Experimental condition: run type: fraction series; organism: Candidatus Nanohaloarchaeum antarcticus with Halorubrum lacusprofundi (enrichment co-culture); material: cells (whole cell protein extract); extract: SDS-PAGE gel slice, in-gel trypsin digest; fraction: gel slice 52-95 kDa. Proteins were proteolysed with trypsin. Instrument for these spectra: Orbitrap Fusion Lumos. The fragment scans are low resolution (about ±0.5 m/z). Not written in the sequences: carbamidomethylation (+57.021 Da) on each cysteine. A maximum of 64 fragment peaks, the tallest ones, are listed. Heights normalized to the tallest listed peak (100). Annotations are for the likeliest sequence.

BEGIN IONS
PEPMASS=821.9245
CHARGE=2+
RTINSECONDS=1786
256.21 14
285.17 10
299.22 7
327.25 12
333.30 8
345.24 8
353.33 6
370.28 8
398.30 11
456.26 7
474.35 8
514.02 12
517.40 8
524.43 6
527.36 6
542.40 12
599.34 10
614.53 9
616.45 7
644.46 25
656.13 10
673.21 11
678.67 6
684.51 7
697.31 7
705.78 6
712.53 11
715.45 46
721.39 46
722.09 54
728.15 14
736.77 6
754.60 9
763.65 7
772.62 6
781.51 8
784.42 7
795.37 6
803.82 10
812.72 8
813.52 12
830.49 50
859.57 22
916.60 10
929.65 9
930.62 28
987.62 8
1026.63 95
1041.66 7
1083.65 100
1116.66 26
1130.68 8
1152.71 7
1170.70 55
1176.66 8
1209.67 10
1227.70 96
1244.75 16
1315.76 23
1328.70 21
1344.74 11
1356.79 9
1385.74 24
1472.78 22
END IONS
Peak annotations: 256.21: y2-H2O | 327.25: y3-H2O | 345.24: y3 | 398.30: b5-H2O | 474.35: y4 | 514.02: y10^2 | 542.40: b7-H2O or y11^2 | 599.34: b8-H2O | 614.53: y13^2 | 644.46: y6 | 656.13: y14-H2O^2 | 684.51: y15-H2O^2 | 715.45: y7 | 728.15: y16-H2O^2 | 763.65: y17-H2O^2 | 772.62: y17^2 | 795.37: b10-H2O | 830.49: y8 | 929.65: y9 | 1026.63: y10 | 1083.65: y11 | 1152.71: y12-H2O | 1170.70: y12 | 1209.67: y13-H2O | 1227.70: y13 | 1328.70: y14 | 1385.74: y15 | 1472.78: y16
Peptide call: VASGTGSGPVDAGLEAVR
Reliability: high, 99%
Other contenders: n/a
PTMs: none | Monoisotopic mass: 1641.8322 Da | Explained intensity: 61% | Backbone bonds with an ion: 14 of 17 | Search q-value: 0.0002